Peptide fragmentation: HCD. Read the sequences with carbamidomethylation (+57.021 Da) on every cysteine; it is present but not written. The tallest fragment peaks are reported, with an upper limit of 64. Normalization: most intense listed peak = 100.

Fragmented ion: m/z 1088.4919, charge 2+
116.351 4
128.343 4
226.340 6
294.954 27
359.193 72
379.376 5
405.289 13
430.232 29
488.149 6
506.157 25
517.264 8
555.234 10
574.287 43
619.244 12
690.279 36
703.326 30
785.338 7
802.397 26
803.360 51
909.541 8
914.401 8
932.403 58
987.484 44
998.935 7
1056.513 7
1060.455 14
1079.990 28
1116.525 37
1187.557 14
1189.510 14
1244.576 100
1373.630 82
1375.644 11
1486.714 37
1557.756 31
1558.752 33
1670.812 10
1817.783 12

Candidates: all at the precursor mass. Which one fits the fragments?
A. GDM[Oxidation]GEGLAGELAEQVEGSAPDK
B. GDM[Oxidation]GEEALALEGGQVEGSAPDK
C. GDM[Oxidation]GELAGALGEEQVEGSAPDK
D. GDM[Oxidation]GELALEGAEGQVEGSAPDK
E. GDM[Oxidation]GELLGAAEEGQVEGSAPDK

GDM[Oxidation]GELALEGAEGQVEGSAPDK, candidate D. How many b and y ions does each candidate match? 9 for A, 11 for B, 13 for C, 22 for D and 15 for E.

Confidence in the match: firm, 99%
Fragment annotation:
m/z 1244.576: y13
m/z 1373.630: y14
m/z 359.193: y3
m/z 932.403: b9
m/z 803.360: b8
m/z 987.484: y10
m/z 574.287: y6
m/z 1486.714: y15
m/z 1116.525: y11
m/z 690.279: b7
m/z 1558.752: y16 isotope
m/z 1557.756: y16
m/z 703.326: y7
m/z 430.232: y4
m/z 1079.990: precursor-NH3++
m/z 802.397: y8
m/z 506.157: b5
m/z 1060.455: b11
m/z 1187.557: y12
m/z 1189.510: b12
m/z 619.244: b6
m/z 1817.783: b19
m/z 1670.812: y17
m/z 517.264: y5
m/z 914.401: b9-H2O
m/z 785.338: b8-H2O
m/z 488.149: b5-H2O